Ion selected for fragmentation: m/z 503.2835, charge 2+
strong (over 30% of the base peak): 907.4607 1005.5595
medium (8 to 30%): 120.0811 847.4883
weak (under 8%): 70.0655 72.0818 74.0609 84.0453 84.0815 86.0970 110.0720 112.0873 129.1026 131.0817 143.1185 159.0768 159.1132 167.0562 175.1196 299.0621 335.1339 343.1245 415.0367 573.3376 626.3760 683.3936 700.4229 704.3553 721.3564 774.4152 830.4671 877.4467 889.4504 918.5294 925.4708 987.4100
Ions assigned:
86.10: imm(L/I)
112.09: imm(R-NH3)
120.08: imm(F)
131.08: a2
159.08: b2
175.12: y1
626.38: y6-NH3
683.39: y7-NH3
700.42: y7
830.47: y8-NH3
847.49: y8
918.53: y9
1005.56: prec
Best candidate: SAFGGAARLR [probable, 90%]
Chemical formula: C43H72N16O12
Calculated mass: 1004.5516 Da
Intensity explained: 58%
Bond coverage: 4 of 9
Species: Homo sapiens
Order not fixed by the main ion series: G4-L9

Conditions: Sample organism: Homo sapiens. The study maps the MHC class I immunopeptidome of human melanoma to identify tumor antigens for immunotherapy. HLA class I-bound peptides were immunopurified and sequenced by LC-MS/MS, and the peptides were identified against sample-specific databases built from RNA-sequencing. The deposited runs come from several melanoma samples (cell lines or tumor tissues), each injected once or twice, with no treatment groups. Sample details: extract: MHC class I immunoprecipitated peptides. The analysis was done without digesting the sample with a protease. Recorded on orbitrap.